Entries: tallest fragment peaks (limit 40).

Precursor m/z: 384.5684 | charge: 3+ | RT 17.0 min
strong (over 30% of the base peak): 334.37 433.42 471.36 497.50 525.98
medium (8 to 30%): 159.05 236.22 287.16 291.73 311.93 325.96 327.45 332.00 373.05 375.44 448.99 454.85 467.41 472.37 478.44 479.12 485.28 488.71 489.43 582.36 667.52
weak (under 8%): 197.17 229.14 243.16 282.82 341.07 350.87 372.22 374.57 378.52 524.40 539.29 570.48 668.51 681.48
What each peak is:
y9²⁺	497.50
y8²⁺	433.42
y4	471.36
y6²⁺	334.37
y10²⁺	525.98
y4²⁺	236.22
b6	582.36
b6²⁺	291.73
b5	485.28
y6	667.52
b3	287.16
y4 isotope	472.37
b2	159.05
b7	681.48
b6-H2O²⁺	282.82
y6 isotope	668.51
b5²⁺	243.16
y5	570.48
Match: TGQVVPVPARK
Est. probability: 99%
Molecular formula: C51H90N16O14 | Theoretical neutral mass: 1150.6822 Da | Intensity explained: 67% | Bonds covered: 6 of 10 | Observed mass: 1150.683 Da | Residues whose order the peaks leave open: P8-K11

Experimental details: Recorded for this sample: run type: fraction series; organism: Methanosaeta and Candidatus Velamenicoccus archaeovorus (enrichment culture); material: cells; medium: methanogenic medium with limonene as carbon source; fraction: gel slice 10. Enzymatic digestion was performed using trypsin. For these measurements the instrument was LTQ Orbitrap Velos and fragmentation was done by CID. Fragments were measured at unit resolution, so match them within 0.5 m/z.